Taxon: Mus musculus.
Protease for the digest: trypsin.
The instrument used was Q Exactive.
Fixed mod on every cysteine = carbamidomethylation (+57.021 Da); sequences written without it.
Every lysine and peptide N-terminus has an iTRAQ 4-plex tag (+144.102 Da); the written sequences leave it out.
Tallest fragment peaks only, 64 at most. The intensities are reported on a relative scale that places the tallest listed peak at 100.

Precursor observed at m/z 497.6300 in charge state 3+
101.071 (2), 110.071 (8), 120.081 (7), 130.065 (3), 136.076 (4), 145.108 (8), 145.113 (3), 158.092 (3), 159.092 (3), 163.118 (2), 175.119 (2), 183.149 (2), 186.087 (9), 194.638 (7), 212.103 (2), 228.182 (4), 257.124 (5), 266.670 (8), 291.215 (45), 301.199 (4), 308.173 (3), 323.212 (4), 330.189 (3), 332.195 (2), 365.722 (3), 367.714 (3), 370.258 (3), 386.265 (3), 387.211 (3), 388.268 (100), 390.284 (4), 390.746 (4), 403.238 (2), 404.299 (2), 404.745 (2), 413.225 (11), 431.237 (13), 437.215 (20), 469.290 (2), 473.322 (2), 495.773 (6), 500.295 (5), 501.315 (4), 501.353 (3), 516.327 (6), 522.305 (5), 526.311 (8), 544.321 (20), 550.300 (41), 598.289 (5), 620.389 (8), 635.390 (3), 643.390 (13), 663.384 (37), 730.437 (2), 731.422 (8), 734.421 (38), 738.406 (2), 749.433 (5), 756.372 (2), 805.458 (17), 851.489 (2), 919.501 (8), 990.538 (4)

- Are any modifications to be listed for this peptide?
  None to report.

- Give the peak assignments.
  * 291.215 = y1
* 388.268 = y2
* 194.638 = y2^2
* 501.353 = y3
* 308.173 = b1
* 437.215 = b2
* 550.300 = b3
* 663.384 = b4
* 734.421 = b5
* 805.458 = b6
* 919.501 = b7
* 990.538 = b8
* 370.258 = y2-18
* 522.305 = a3
* 635.390 = a4
* 158.092 = int AN-28
* 186.087 = int AN
* 257.124 = int AAN
* 136.076 = imm Y
* 145.108 = intact tag

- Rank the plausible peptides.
  1) YEILAANAIPK	confident, 99%

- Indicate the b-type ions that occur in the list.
  b1, b2, b3, b4, b5, b6, b7 and b8.